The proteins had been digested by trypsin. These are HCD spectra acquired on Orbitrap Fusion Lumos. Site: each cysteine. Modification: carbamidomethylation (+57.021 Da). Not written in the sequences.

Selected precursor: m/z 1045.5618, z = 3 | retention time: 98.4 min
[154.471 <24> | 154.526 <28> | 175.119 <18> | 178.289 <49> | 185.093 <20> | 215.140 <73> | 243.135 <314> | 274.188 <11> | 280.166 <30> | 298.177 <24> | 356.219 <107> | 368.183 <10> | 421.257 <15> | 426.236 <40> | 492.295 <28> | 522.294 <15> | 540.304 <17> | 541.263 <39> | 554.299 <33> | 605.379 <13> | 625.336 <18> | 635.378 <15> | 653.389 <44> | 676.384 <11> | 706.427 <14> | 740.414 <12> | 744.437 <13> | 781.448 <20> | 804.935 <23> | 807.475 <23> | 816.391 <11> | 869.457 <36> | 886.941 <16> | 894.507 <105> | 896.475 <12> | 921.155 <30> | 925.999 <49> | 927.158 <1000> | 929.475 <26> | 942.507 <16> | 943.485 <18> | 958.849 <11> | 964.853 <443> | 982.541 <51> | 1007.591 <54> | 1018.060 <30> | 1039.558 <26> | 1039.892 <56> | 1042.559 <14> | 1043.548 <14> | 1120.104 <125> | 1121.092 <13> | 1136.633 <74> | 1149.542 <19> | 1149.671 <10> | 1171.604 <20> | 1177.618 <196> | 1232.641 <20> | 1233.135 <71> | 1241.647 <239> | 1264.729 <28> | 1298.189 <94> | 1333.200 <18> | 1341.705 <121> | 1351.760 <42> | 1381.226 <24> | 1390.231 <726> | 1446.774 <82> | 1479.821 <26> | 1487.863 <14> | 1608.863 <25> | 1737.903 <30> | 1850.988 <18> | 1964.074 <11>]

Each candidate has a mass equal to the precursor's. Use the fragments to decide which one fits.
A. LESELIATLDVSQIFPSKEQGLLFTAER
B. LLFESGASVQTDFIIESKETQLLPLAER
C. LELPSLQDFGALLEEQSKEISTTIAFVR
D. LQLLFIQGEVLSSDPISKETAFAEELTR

Best fit: C
b and y ions matched in the spectrum: 3 for A, 2 for B, 40 for C and 1 for D.

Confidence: 99%
Fragment ions:
mz,ion
175.119,y1
274.188,y2
421.257,y3
492.295,y4
605.379,y5
706.427,y6
807.475,y7
894.507,y8
1007.591,y9
1136.633,y10
1264.729,y11
1351.760,y12
676.384,y12^2
1479.821,y13
740.414,y13^2
1608.863,y14
804.935,y14^2
1737.903,y15
869.457,y15^2
1850.988,y16
925.999,y16^2
1964.074,y17
982.541,y17^2
1018.060,y18^2
1120.104,y20^2
1177.618,y21^2
1241.647,y22^2
1298.189,y23^2
1341.705,y24^2
1390.231,y25^2
927.158,y25^3
1446.774,y26^2
964.853,y26^3
243.135,b2
356.219,b3
540.304,b5
653.389,b6
781.448,b7
896.475,b8
1043.548,b9
1171.604,b11
1121.092,b20^2
1232.641,y22-H2O^2
1233.135,y22-NH3^2
1333.200,y24-NH3^2
1381.226,y25-H2O^2
522.294,b5-H2O
635.378,b6-H2O
215.140,a2
1039.558,prec-H2O^3
1039.892,prec-NH3^3
185.093,internal PS
280.166,internal LPS-H2O
298.177,internal LPS
426.236,internal PSLQ
541.263,internal PSLQD